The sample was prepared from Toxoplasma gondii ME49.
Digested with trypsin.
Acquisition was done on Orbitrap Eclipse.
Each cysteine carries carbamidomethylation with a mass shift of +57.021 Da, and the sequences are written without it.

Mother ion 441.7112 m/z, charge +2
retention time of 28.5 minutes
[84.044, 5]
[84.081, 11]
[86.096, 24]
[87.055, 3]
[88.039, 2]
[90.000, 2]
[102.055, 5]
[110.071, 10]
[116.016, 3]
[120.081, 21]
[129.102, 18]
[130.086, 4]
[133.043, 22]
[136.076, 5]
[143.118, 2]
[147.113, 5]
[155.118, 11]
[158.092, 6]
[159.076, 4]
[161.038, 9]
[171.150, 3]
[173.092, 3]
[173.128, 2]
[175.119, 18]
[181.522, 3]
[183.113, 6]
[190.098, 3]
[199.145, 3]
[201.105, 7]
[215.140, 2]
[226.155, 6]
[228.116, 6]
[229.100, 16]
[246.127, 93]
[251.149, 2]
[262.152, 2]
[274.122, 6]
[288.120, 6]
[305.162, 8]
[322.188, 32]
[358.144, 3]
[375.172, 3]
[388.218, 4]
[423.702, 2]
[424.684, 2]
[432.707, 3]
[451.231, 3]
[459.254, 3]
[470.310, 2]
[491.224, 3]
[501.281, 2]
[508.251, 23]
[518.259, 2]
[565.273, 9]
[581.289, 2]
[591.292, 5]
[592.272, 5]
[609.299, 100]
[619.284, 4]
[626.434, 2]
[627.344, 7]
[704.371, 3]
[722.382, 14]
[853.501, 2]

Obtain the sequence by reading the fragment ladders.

Neutral precursor mass: 881.408 Da, from m/z 441.7112 at charge 2+.

Reading the y ions from the C-terminus, with water plus a proton (19.018) as the start:
y1 175.119: +156.101 = R
y2 322.188: +147.069 = F
y3 451.231: +129.043 = E
y4 508.251: +57.020 = G
y5 609.299: +101.048 = T
y6 722.382: +113.083 = L/I
Between the last y ion and the whole peptide (MH+): 160.03 = C(+57.02)

b series, read from the N-terminus, starting from a proton (1.007):
b2 274.122: +273.115 = a gap (could be C(+57.02) + L/I, or S + W, in either order)
b3 375.172: +101.050 = T

Match: CLTGEFR, calculated mass 881.407 Da. Note that the steps do not separate L from I.

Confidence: 99%
Fragment matches: 609.299 -> y5, 246.127 -> a2, 322.188 -> y2, 86.096 -> L/I immonium, 508.251 -> y4, 133.043 -> a1, 120.081 -> F immonium, 175.119 -> y1, 722.382 -> y6, 305.162 -> y2-NH3, 288.120 -> internal-TGE, 274.122 -> b2, 158.092 -> y1-NH3, 84.044 -> E-H2O immonium, 102.055 -> E immonium, 591.292 -> y5-H2O, 592.272 -> y5-NH3, 159.076 -> internal-TG, 432.707 -> p-H2O++, 375.172 -> b3, 451.231 -> y3, 704.371 -> y6-H2O, 491.224 -> y4-NH3, 215.140 -> internal-LT